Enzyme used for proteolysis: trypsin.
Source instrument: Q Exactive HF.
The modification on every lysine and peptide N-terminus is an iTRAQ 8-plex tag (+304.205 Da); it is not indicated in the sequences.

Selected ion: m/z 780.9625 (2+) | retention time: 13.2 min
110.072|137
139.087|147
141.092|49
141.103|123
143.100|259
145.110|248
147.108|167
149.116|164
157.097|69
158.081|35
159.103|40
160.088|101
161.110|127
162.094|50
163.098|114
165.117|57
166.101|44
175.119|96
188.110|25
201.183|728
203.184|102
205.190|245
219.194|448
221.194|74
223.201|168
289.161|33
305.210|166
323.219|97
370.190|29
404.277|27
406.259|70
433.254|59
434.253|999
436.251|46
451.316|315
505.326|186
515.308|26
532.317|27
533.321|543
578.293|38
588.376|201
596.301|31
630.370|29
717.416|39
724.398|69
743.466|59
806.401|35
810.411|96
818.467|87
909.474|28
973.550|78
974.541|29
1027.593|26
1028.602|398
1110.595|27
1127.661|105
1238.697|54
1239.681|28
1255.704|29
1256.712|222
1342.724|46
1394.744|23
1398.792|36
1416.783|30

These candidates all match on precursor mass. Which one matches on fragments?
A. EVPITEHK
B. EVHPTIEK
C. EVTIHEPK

Candidate A: EVPITEHK.

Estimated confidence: 99%
Assigned peaks:
| m/z | ion |
|---|---|
| 110.072 | imm H |
| 305.210 | cleaved tag |
| 406.259 | a1 |
| 434.253 | b1 |
| 451.316 | y1 |
| 505.326 | a2 |
| 515.308 | b2-H2O |
| 533.321 | b2 |
| 578.293 | internal PITEH |
| 588.376 | y2 |
| 630.370 | b3 |
| 717.416 | y3 |
| 743.466 | b4 |
| 818.467 | y4 |
| 973.550 | b6 |
| 1028.602 | y6 |
| 1110.595 | b7 |
| 1127.661 | y7 |